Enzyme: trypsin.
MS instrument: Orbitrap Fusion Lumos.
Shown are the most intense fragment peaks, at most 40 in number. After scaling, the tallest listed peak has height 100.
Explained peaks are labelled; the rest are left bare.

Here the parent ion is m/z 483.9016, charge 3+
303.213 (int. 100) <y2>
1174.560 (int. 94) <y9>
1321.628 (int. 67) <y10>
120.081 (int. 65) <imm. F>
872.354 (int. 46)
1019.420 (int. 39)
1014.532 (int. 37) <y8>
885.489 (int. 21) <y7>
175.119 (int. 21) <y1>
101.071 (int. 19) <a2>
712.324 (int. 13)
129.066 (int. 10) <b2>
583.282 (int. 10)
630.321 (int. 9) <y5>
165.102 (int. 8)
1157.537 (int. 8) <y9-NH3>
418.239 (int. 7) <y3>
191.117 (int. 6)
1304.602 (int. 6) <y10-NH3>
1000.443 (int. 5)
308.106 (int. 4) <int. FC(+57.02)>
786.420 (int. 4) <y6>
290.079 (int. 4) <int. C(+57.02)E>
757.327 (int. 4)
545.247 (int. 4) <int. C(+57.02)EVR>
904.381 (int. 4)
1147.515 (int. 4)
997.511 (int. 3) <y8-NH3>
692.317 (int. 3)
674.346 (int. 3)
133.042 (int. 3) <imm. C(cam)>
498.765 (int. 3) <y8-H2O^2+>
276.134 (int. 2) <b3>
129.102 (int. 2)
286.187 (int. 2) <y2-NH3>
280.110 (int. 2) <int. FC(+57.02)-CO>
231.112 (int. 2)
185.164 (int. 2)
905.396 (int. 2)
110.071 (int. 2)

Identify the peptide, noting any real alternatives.
  GAFC(+57.02)EVRPDDKR - very high

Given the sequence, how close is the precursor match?
Calc. m/z 483.9016, error -0.1 ppm.